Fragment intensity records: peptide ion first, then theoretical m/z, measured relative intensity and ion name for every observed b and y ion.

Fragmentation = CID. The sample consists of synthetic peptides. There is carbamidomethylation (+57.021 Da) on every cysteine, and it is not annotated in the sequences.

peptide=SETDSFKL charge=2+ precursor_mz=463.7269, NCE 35
	'132.1019' '10' y1
	'217.0819' '440' b2
	'260.1969' '70' y2
	'318.1296' '60' b3
	'355.6896' '30' y6^2
	'398.1796' '70' b7^2
	'407.2653' '90' y3
	'433.1565' '50' b4
	'494.2973' '80' y4
	'520.1885' '30' b5
	'609.3243' '150' y5
	'667.2570' '140' b6
	'710.3719' '1000' y6
	'795.3519' '220' b7

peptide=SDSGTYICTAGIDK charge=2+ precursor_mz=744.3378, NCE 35
	'262.1397' '130' y2
	'290.0983' '30' b3
	'347.1198' '20' b4
	'375.2238' '40' y3
	'432.2453' '260' y4
	'448.1674' '90' b5
	'503.2824' '130' y5
	'520.7577' '20' y9^2
	'571.2816' '20' y10^2
	'599.7922' '30' y11^2
	'604.3301' '200' y6
	'611.2308' '180' b6
	'643.3083' '330' y12^2
	'700.8218' '20' y13^2
	'724.3148' '280' b7
	'764.3607' '1000' y7
	'877.4448' '770' y8
	'884.3455' '70' b8
	'985.3931' '50' b9
	'1040.5081' '630' y9
	'1056.4303' '120' b10
	'1113.4517' '40' b11
	'1141.5558' '110' y10
	'1198.5773' '120' y11
	'1226.5358' '160' b12
	'1285.6093' '50' y12
	'1341.5627' '50' b13

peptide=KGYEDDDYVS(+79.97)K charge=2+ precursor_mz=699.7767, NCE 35
	'297.1319' '30' b5^2
	'314.1112' '140' y2
	'349.1870' '20' b3
	'354.6454' '30' b6^2
	'412.1589' '20' b7^2
	'413.1796' '20' y3
	'461.1655' '60' y7^2
	'478.2296' '820' b4
	'525.6868' '40' y8^2
	'543.2247' '20' b9^2
	'576.2429' '380' y4
	'593.2566' '680' b5
	'626.7239' '190' b10^2
	'635.7292' '150' y10^2
	'691.2698' '410' y5
	'708.2835' '470' b6
	'806.2968' '150' y6
	'823.3104' '1000' b7
	'921.3237' '100' y7
	'986.3738' '190' b8
	'1050.3663' '50' y8
	'1085.4421' '420' b9
	'1213.4297' '60' y9
	'1270.4512' '180' y10

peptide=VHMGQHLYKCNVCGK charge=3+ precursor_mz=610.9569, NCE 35
	'237.1346' '140' b2
	'345.6606' '20' b6^2
	'364.1649' '20' y3
	'368.1751' '80' b3
	'369.1571' '20' y6^2
	'402.2027' '40' b7^2
	'433.2046' '20' y7^2
	'463.2333' '10' y4
	'483.7343' '20' b8^2
	'514.7363' '30' y8^2
	'547.7819' '30' b9^2
	'553.2551' '30' b5
	'571.2783' '30' y9^2
	'577.2762' '20' y5
	'639.8077' '20' y10^2
	'690.3140' '30' b6
	'732.3477' '240' y12^2
	'734.3528' '30' b12^2
	'737.3069' '50' y6
	'797.8680' '1000' y13^2
	'803.3981' '20' b7
	'814.3682' '20' b13^2
	'842.8789' '10' b14^2
	'865.4019' '30' y7
	'866.3975' '30' y14^2
	'966.4614' '20' b8
	'1028.4652' '40' y8

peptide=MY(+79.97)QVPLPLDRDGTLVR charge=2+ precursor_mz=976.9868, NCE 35
	'375.0774' '60' b2
	'387.2714' '60' y3
	'466.2514' '30' y8^2
	'488.3191' '30' y4
	'503.1360' '240' b3
	'522.7935' '20' y9^2
	'545.3406' '740' y5
	'571.3198' '180' y10^2
	'602.2044' '220' b4
	'627.8619' '10' y11^2
	'647.3067' '10' b10^2
	'660.3675' '150' y6
	'676.3882' '1000' y12^2
	'699.2572' '50' b5
	'725.9225' '160' y13^2
	'733.3309' '40' b12^2
	'783.8547' '60' b13^2
	'789.9517' '120' y14^2
	'812.3412' '140' b6
	'816.4686' '230' y7
	'840.3968' '60' b14^2
	'889.9310' '80' b15^2
	'909.3940' '50' b7
	'911.4666' '160' y15^2
	'931.4955' '170' y8
	'1022.4781' '90' b8
	'1044.5796' '50' y9
	'1137.5050' '150' b9
	'1141.6324' '300' y10
	'1254.7164' '40' y11
	'1293.6061' '80' b10
	'1351.7692' '70' y12
	'1408.6331' '990' b11
	'1450.8376' '10' y13
	'1465.6545' '60' b12
	'1566.7021' '10' b13
	'1679.7863' '20' b14
	'1778.8547' '150' b15

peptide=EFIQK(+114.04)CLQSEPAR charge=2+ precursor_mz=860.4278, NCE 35
	'277.1183' '50' b2
	'343.2088' '990' y3
	'344.1747' '120' y6^2
	'390.2024' '30' b3
	'472.2514' '300' y4
	'517.2604' '20' b7^2
	'518.2609' '40' b4
	'559.2834' '1000' y5
	'601.8010' '110' y9^2
	'624.8057' '20' b9^2
	'665.8303' '290' y10^2
	'687.3420' '590' y6
	'689.3270' '10' b10^2
	'722.3723' '620' y11^2
	'737.8534' '20' b11^2
	'760.3988' '200' b5
	'773.3719' '20' b12^2
	'795.9065' '140' y12^2
	'800.4261' '390' y7
	'920.4294' '60' b6
	'960.4567' '990' y8
	'1033.5135' '180' b7
	'1161.5721' '280' b8
	'1202.5946' '530' y9
	'1248.6041' '140' b9
	'1330.6532' '180' y10
	'1377.6467' '450' b10
	'1443.7373' '20' y11
	'1545.7366' '60' b12

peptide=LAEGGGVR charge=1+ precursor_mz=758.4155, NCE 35
	'274.1874' '10' y2
	'314.1711' '30' b3
	'371.1925' '40' b4
	'388.2303' '30' y4
	'428.2140' '140' b5
	'445.2518' '1000' y5
	'485.2354' '40' b6
	'574.2944' '50' y6
	'584.3038' '80' b7
	'645.3315' '50' y7

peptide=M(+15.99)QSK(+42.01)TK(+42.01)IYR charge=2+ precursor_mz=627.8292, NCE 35
	'276.1013' '290' b2
	'311.1896' '40' y4^2
	'317.6469' '20' b5^2
	'338.1823' '760' y2
	'361.7134' '20' y5^2
	'363.1333' '90' b3
	'402.6996' '30' b6^2
	'446.7662' '20' y6^2
	'451.2664' '500' y3
	'490.2822' '120' y7^2
	'533.2388' '170' b4
	'540.7733' '30' b8^2
	'554.3115' '30' y8^2
	'621.3719' '380' y4
	'634.2865' '10' b5
	'722.4196' '550' y5
	'804.3920' '120' b6
	'892.5251' '360' y6
	'917.4761' '190' b7
	'979.5571' '1000' y7
	'1080.5394' '120' b8
	'1107.6157' '40' y8

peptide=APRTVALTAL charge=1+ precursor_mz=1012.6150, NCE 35
	'325.1983' '60' b3
	'426.2459' '75' b4
	'488.3079' '15' y5
	'525.3143' '60' b5
	'596.3515' '104' b6
	'709.4355' '119' b7
	'810.4832' '194' b8
	'844.5251' '1000' y8
	'881.5203' '702' b9
	'941.5778' '60' y9